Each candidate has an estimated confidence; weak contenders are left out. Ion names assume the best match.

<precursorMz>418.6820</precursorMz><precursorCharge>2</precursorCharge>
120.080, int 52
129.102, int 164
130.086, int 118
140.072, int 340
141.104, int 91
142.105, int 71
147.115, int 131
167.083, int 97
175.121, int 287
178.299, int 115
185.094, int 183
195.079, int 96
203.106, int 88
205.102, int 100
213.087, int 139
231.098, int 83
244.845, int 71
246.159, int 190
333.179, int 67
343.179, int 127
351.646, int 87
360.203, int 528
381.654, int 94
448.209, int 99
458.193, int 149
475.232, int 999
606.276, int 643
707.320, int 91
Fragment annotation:
175.121 → y1+ +R
246.159 → y2+ +A
360.203 → y3+ +N
475.232 → y4+ +D
606.276 → y5+ +M
707.320 → y6+ +T
231.098 → b2+ +ET
343.179 → y3-NH3+
213.087 → b2-H2O+
203.106 → a2+
Candidate peptides:
1. ETMDNAR (0.99)
Modifications: none
Chemical formula: C31H53N11O14S
Monoisotopic mass: 835.3494 Da
Precursor mass error: +0.0 ppm
Share of listed intensity explained: 60%
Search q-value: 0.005
Protein match: Macrophage mannose receptor 1 (Mrc1, Q61830)
Organism: Mus musculus
Precursor neutral mass: 835.349 Da
Order taken from the database: none

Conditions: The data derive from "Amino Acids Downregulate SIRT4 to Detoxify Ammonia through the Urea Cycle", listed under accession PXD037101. In terms of species, the sample is from Mus musculus. Sample conditions: material: liver; extract: carbamyl-lysine peptide immunoenrichment. Proteins were proteolysed with trypsin. Fragmentation: HCD; instrument: Orbitrap Fusion Lumos.